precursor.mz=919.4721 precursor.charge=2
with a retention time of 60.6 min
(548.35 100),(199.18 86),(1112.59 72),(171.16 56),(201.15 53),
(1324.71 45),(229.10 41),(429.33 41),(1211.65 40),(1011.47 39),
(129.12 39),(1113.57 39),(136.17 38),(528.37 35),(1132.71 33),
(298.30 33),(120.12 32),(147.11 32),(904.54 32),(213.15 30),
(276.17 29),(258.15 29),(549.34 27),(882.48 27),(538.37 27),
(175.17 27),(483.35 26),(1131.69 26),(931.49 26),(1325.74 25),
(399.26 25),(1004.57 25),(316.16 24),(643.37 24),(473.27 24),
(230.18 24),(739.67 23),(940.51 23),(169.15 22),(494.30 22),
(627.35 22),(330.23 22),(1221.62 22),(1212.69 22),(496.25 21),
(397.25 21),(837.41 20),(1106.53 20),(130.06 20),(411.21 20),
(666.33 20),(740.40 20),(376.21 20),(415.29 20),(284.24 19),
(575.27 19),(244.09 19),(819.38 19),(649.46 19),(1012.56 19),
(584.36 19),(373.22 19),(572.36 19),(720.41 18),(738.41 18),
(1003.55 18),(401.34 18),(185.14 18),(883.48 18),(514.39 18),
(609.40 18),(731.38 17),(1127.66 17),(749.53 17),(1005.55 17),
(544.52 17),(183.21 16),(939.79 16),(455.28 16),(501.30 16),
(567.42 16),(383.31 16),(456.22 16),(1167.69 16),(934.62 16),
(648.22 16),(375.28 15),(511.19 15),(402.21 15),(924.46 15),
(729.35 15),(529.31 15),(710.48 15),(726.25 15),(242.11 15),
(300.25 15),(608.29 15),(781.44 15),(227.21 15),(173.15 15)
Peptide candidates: {"VVVTDLVTETDQYVEK": "99%"}
Mods: none
Calculated monoisotopic mass: 1836.9357 Da
Error: -3.3 ppm
Intensity explained: 36%
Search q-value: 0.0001
Protein: Inositol-1-monophosphatase (A0A913XLZ8)
Protein positions: 39-54
Organism: Exaiptasia diaphana
Order taken from the database: none
What each peak is:
mz,ion
129.12,y1-H2O
136.17,immonium Y
147.11,y1
171.16,a2
199.18,b2
258.15,y2-H2O
276.17,y2
298.30,b3
375.28,y3
399.26,b4
496.25,b5-H2O
514.39,b5
538.37,y4
609.40,b6-H2O
627.35,b6
666.33,y5
720.41,y12 2+
781.44,y6
882.48,y7
883.48,y7 M+1
1011.47,y8
1012.56,y8 M+1
1112.59,y9
1113.57,y9 M+1
1211.65,y10
1212.69,y10 M+1
1324.71,y11
1325.74,y11 M+1

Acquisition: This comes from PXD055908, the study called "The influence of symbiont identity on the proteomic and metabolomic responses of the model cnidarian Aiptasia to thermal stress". Origin (species): Exaiptasia diaphana. The study asks how the identity of the dinoflagellate symbiont (native Breviolum minutum versus non-native Symbiodinium microadriaticum or Durusdinium trenchii) shapes the host proteome and metabolome response of the anemone Aiptasia to heat stress. Inoculated anemones were kept at control temperature or ramped to 32 °C, with 5 replicate jars per symbiont and temperature, and the host fraction was analysed. Host fraction separated from symbionts by centrifugation, freeze-dried; proteins from metabolite-extraction pellet by filter-aided prep (SDC, reduction, alkylation, trypsin), C18 desalting; nanoLC C18 gradient, Orbitrap Fusion Lumos DDA top-20 HCD, ion-trap MS2. Enzyme: trypsin. For these measurements the instrument was Orbitrap Fusion Lumos and fragmentation was done by HCD. The fragment scans are low resolution (about ±0.5 m/z).